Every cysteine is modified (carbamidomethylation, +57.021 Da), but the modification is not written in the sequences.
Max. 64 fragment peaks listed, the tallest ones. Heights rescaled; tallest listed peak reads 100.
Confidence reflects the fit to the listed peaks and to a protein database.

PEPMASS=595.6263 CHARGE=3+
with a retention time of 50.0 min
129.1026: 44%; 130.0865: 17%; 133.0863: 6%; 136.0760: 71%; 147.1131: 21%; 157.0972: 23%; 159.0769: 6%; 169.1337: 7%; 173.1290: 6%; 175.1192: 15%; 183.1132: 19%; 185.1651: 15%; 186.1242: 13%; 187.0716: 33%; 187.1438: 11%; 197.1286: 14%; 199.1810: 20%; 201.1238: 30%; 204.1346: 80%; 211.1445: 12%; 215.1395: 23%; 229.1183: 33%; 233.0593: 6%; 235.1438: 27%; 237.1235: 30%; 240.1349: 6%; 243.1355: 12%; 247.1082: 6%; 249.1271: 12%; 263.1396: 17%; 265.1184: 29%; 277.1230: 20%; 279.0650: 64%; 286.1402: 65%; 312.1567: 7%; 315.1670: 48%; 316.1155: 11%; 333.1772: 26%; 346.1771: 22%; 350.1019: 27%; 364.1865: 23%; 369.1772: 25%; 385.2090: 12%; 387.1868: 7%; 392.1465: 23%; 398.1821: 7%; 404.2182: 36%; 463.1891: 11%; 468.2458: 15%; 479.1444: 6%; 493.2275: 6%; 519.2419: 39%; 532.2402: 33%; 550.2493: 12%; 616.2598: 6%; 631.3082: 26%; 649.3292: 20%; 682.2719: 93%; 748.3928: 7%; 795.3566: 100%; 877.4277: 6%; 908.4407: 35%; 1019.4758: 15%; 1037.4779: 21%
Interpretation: VGEVTYVELLM[+31.9898]DAEGK
Match probability: 90%
PTMs: dioxidation on M11
Share of listed intensity explained: 86%
Backbone bonds with an ion: 12 of 15
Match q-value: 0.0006
Protein match: Heterogeneous nuclear ribonucleoprotein M (HNRNPM, P52272)
Position in protein: 95-110
Protein's organism: Homo sapiens
Precursor neutral mass: 1783.857 Da
Identified fragments: 147.1131 -> y1+, 204.1346 -> y2+, 333.1772 -> y3+, 404.2182 -> y4+, 519.2419 -> y5+, 682.2719 -> y6+, 795.3566 -> y7+, 398.1821 -> y7++, 908.4407 -> y8+, 1037.4779 -> y9+, 157.0972 -> b2+, 286.1402 -> b3+, 385.2090 -> b4+, 748.3928 -> b7+, 877.4277 -> b8+, 130.0865 -> y1-NH3+, 186.1242 -> y2-H2O+, 315.1670 -> y3-H2O+, 387.1868 -> y4-NH3+, 1019.4758 -> y9-H2O+, 468.2458 -> b5-H2O+, 631.3082 -> b6-H2O+, 129.1026 -> a2+, 159.0769 -> int(GE-CO), 173.1290 -> int(VT-CO), 183.1132 -> int(VT-H2O), 187.0716 -> int(GE), 201.1238 -> int(VT), 215.1395 -> int(EL-CO), 229.1183 -> int(EV), 235.1438 -> int(YV-CO), 237.1235 -> int(TY-CO), 243.1355 -> int(EL), 247.1082 -> int(TY-H2O), 249.1271 -> int(LM[+31.9898]-CO), 263.1396 -> int(YV), 265.1184 -> int(TY), 277.1230 -> int(LM[+31.9898]), 279.0650 -> int(M[+31.9898]D), 316.1155 -> int(DAE), 346.1771 -> int(VTY-H2O), 350.1019 -> int(M[+31.9898]DA), 364.1865 -> int(VTY), 392.1465 -> int(LM[+31.9898]D), 463.1891 -> int(LM[+31.9898]DA), 479.1444 -> int(M[+31.9898]DAE), 493.2275 -> int(EVTY), 136.0760 -> imm Y

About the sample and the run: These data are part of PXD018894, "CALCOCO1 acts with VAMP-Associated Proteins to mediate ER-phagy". organism=Homo sapiens. Sample conditions: strain: Flp-In T-REx HEK293; material: cell lysate; genotype: stable expression of EGFP-CALCOCO1; treatment: bait: EGFP-CALCOCO1; extract: GFP immunoprecipitate. Digested with trypsin. Acquisition: HCD on Q Exactive.